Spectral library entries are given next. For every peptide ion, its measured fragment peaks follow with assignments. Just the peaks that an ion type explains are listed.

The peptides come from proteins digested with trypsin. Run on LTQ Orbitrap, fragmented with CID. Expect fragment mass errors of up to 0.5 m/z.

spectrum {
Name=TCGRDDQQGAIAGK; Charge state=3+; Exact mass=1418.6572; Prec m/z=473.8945
205.08; 9 [b2]
275.12; 7 [y3]
379.69; 11 [b7-H2O++]
388.42; 16 [y4 or b7++]
444.00; 48 [y9++ or b8-H2O++]
453.05; 61 [b8++]
516.34; 54 [y6]
517.29; 10 [y6 iso1]
608.58; 100 [y12++]
644.36; 14 [y7]
645.50; 4 [y7 iso1]
648.31; 5 [b6]
659.85; 13 [y13++]
776.36; 5 [b7]
}
Chance of being right: 0.99

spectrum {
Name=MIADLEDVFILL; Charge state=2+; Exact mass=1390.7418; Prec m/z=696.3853
505.48; 14 [y4]
604.19; 35 [y5]
673.35; 38 [b6]
687.37; 12 [precursor-H2O++]
719.46; 34 [y6]
887.35; 38 [b8]
1147.62; 100 [y10]
1260.60; 19 [b11 or y11]
}
Chance of being right: 0.85
Alternatives: IMADLEDVFILL [0.10]